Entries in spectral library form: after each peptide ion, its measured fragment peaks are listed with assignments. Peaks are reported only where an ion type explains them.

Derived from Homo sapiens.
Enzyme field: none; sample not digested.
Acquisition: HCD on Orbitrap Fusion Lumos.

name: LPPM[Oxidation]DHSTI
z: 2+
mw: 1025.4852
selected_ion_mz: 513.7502
mz_values: [110.0715,132.1021,183.1493,211.1441,233.1503,408.6811,425.2112,439.1976,448.2039,457.2077,681.2687,752.3566,798.3390,816.3562,913.4036]
intensity_values: [9,7,34,27,9,11,9,17,14,88,7,27,11,100,12]
ann: ["H immonium","y1","a2","b2","y2","y7^2+","y8-64^2+","b8-18^2+","b8^2+","y8^2+","int PPM[Oxidation]DHS","y7-64","y7-18","y7","y8"]
Chance of being right: 95%

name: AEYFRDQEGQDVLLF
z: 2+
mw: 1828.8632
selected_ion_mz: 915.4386
mz_values: [120.0807,136.0755,166.0865,173.0918,199.1794,201.0863,215.1023,227.1764,661.7756,667.3206,670.2824,1039.4438,1224.5209,1339.5544,1438.6204,1551.7103]
intensity_values: [62,37,13,28,19,14,16,18,15,16,43,27,15,100,51,41]
ann: ["F immonium","Y immonium","y1","a2","int LL-28","b2","int DV","int LL","b11-17^2+","b5","b11^2+","b8","b10","b11","b12","b13"]
Chance of being right: 99%

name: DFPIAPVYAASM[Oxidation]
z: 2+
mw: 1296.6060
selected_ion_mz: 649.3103
mz_values: [120.0808,136.0757,166.0531,189.0874,235.1074,253.0847,263.1013,282.1819,324.1220,360.1921,431.2273,473.2411,478.3032,502.2662,558.2216,589.2985,754.3477]
intensity_values: [100,71,48,19,64,85,16,31,25,37,22,16,19,17,21,18,23]
ann: ["F immonium","Y immonium","y1","y2-64","a2","y2","b2","int PIA","y3","int PVY","int APVY","b4","int PIAPV","int PVYAA","y5","int PVYAAS","y7"]
Chance of being right: 99%